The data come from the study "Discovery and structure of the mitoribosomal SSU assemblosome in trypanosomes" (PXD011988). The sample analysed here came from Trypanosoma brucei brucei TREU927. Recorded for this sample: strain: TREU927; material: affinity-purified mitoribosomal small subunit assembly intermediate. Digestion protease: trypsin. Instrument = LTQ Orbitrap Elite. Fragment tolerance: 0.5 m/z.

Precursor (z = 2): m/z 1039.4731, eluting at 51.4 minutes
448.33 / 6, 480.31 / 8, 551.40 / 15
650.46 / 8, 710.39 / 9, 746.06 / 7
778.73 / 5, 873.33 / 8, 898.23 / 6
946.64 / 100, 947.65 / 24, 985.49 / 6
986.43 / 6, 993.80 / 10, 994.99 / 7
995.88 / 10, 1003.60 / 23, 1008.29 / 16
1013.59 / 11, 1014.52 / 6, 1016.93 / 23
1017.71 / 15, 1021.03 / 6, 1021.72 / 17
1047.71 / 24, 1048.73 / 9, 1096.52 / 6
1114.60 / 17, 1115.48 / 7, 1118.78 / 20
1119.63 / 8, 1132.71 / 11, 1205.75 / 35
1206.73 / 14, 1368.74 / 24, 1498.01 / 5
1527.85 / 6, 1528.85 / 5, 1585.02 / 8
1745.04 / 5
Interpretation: WFC(cam)SEYSATPAQVAAAYR
Conf.: 0.99
Formula: C94H132N24O28S
Calculated mass: 2076.9364 Da
Explained intensity: 74%
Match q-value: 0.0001
From protein: Methyltransferase type 11 domain-containing protein (Tb09.211.4450, Q38D66)
Organism: Trypanosoma brucei
Peaks accounted for: 480.31 = y4; 551.40 = y5; 650.46 = y6; 778.73 = y7; 946.64 = y9; 1047.71 = y10; 1118.78 = y11; 1205.75 = y12; 1368.74 = y13; 1498.01 = y14; 1585.02 = y15; 1745.04 = y16; 710.39 = b5; 1132.71 = b9; 1527.85 = b13; 1013.59 = b8-H2O; 1114.60 = b9-H2O; 1003.60 = a8; 873.33 = b6 or y16^2; 947.65 = y9+i; 1048.73 = y10+i; 1115.48 = b9-H2O+i; 1119.63 = y11+i; 1206.73 = y12+i; 1528.85 = b13+i